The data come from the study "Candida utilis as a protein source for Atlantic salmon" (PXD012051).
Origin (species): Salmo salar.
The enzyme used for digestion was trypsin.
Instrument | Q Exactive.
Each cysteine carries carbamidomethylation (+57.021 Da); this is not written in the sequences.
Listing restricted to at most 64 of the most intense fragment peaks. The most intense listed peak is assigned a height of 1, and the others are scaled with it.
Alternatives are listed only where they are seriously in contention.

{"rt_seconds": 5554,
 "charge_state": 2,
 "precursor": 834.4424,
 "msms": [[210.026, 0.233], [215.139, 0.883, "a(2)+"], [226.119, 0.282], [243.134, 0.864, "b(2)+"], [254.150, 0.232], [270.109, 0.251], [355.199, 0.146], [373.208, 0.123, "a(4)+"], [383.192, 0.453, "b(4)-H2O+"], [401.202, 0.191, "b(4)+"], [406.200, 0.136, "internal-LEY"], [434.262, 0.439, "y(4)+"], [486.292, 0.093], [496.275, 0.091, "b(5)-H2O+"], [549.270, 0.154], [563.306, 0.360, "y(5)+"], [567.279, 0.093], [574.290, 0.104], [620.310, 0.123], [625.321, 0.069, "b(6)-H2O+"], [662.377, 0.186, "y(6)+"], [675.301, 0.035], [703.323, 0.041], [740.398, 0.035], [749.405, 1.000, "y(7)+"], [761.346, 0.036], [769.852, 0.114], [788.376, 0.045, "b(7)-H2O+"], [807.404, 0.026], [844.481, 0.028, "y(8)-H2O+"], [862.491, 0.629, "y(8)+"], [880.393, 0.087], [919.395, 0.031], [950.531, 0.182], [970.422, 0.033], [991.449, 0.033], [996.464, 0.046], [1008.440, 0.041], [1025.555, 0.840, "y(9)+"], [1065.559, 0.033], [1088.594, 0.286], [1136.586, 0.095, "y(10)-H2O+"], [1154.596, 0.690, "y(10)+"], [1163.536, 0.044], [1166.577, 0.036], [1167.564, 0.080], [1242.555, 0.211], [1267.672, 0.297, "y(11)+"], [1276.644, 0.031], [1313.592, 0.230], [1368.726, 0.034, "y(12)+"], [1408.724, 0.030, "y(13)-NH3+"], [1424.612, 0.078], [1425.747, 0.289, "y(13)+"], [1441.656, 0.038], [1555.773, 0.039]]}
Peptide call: LEGTLEYISVESSIK
Confidence in the match: 99%
Mods: none
Theoretical neutral mass: 1666.8665 Da
Precursor error: +2.2 ppm
Backbone bonds with an ion: 10 of 14
Observed mass: 1666.870 Da
Likely interfering peptide: MPQASFQEMAGMVDK, charge 2, m/z 835.37; its peaks: y(5)+ 549.270, y(6)+ 620.310, y(8)+ 880.393, b(8)+ 919.395, y(11)+ 1242.555, y(12)+ 1313.592, y(13)+ 1441.656